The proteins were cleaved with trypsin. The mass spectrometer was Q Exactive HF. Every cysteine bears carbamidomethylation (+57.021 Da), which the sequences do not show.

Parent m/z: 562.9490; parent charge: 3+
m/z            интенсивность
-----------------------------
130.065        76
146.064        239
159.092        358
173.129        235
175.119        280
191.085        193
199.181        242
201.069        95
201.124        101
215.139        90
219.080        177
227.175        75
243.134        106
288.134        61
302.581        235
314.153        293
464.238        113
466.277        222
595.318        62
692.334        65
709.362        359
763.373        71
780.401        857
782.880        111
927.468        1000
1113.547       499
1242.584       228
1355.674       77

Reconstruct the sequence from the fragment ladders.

The precursor ion at m/z 562.9490 carries charge 3+, so its neutral mass is 1685.825 Da.

From the C-terminus, the y series, with water plus one proton (19.018) as its origin:
y1 175.119: +156.101 = R
y3 466.277: +291.158 = possibly K + Y (order not shown)
y4 595.318: +129.041 = E
y5 709.362: +114.044 = N
y6 780.401: +71.039 = A
y7 927.468: +147.067 = F
y8 1113.547: +186.079 = W
y9 1242.584: +129.037 = E
y10 1355.674: +113.090 = L/I
MH+ exceeds the last y ion by 331.16, corresponding to residues not identified by this step

So far the sequence reads (331.16 Da)LEWFANE(291.158 Da)R, with masses in place of the unread parts. L = Leu or Ile.

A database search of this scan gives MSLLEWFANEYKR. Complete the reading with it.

331.16: MSL, 331.157 by calculation
291.158: YK, 291.158 by calculation
The whole peptide comes to 1685.824 Da, against 1685.825 measured.

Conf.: 99%
Identified fragments:
y1: 175.119
y3: 466.277
y4: 595.318
y5: 709.362
y6: 780.401
y7: 927.468
y7^2: 464.238
y8: 1113.547
y9: 1242.584
y10: 1355.674
b2: 219.080
y5-NH3: 692.334
y6-NH3: 763.373
b2-H2O: 201.069
b3-H2O: 314.153
a2: 191.085
int SL-CO: 173.129
int LL-CO: 199.181
int SL: 201.124
int LE-CO: 215.139
int LL: 227.175
int LE: 243.134
imm W: 159.092